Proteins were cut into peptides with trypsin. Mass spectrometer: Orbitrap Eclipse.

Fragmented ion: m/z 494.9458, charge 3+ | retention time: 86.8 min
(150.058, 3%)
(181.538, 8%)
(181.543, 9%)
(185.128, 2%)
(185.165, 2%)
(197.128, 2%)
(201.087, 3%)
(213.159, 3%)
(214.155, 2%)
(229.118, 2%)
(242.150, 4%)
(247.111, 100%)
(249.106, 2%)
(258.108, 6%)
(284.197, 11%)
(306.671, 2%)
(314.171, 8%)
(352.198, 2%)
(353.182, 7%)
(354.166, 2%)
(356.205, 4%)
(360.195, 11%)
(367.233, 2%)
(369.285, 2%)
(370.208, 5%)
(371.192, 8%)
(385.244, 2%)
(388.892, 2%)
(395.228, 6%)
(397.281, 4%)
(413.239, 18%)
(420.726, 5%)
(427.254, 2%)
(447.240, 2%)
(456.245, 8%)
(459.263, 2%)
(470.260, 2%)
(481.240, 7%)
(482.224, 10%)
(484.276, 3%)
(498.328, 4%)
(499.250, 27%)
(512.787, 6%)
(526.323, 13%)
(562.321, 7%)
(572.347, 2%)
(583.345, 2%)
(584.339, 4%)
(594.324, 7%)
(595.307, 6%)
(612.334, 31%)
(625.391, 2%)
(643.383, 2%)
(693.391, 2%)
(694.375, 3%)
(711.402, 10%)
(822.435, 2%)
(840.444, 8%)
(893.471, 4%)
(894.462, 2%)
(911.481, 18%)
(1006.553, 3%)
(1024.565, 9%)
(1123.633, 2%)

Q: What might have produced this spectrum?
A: QIQELVEAIVLPM (0.99)

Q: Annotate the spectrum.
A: 150.058 (y1) | 247.111 (y2) | 360.195 (y3) | 459.263 (y4) | 572.347 (y5) | 643.383 (y6) | 242.150 (b2) | 370.208 (b3) | 499.250 (b4) | 612.334 (b5) | 711.402 (b6) | 840.444 (b7) | 911.481 (b8) | 1024.565 (b9) | 1123.633 (b10) | 352.198 (b3-H2O) | 353.182 (b3-NH3) | 481.240 (b4-H2O) | 482.224 (b4-NH3) | 594.324 (b5-H2O) | 595.307 (b5-NH3) | 693.391 (b6-H2O) | 694.375 (b6-NH3) | 822.435 (b7-H2O) | 893.471 (b8-H2O) | 894.462 (b8-NH3) | 1006.553 (b9-H2O) | 214.155 (a2) | 584.339 (a5) | 185.128 (AI internal) | 185.165 (LV-CO internal) | 201.087 (EA internal) | 213.159 (LV internal) | 229.118 (VE internal) | 258.108 (QE internal) | 284.197 (AIV internal) | 314.171 (EAI internal) | 371.192 (IQE internal) | 397.281 (AIVL internal) | 413.239 (LVEA internal) | 470.260 (QELV internal) | 484.276 (IQEL internal)

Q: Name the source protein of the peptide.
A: 26S proteasome regulatory subunit 6A (PSMC3, P17980), residues 194 to 206.

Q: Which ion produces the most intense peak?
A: The peak at m/z 247.111 is assigned to y2, which represents the last 2 residues (PM), charge 1+.

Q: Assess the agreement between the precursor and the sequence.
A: Calculated m/z 494.9461 implies an error of -0.5 ppm.

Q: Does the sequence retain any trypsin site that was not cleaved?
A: No site was missed.